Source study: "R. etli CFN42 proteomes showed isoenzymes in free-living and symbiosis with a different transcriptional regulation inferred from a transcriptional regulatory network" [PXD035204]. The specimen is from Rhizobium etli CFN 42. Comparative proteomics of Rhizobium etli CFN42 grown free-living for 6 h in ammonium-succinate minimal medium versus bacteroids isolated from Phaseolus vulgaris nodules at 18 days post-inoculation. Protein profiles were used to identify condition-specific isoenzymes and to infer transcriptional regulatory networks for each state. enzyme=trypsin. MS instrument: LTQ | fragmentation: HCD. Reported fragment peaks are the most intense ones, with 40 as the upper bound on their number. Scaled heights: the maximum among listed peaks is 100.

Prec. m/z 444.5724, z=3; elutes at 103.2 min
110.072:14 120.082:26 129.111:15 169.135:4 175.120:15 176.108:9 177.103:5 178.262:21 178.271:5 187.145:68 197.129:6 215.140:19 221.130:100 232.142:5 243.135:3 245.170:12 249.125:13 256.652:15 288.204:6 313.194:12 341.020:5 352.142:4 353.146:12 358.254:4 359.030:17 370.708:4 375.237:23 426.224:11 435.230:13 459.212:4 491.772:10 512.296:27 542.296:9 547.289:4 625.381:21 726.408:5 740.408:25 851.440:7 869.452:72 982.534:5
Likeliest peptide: TFTIEDIHSIR [confident, 99%]
Modified residues: none | Molecular formula: C59H94N16O19 | Calculated mass: 1330.6881 Da | Matched intensity: 81% | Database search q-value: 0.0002 | Observed mass: 1330.695 Da
Peak labels: a2 at 221.130; y7 at 869.452; internal TI-CO at 187.145; y4 at 512.296; Imm-F at 120.082; y6 at 740.408; y3 at 375.237; y5 at 625.381; internal TI at 215.140; y1 at 175.120; y4²⁺ at 256.652; Imm-H at 110.072; y7²⁺ at 435.230; b2 at 249.125; y5²⁺ at 313.194; y7-H2O²⁺ at 426.224; y8²⁺ at 491.772; y9²⁺ at 542.296; y7-H2O at 851.440; internal TI-H2O at 197.129; y2 at 288.204; y8 at 982.534; y6²⁺ at 370.708; internal TIED at 459.212; internal IE at 243.135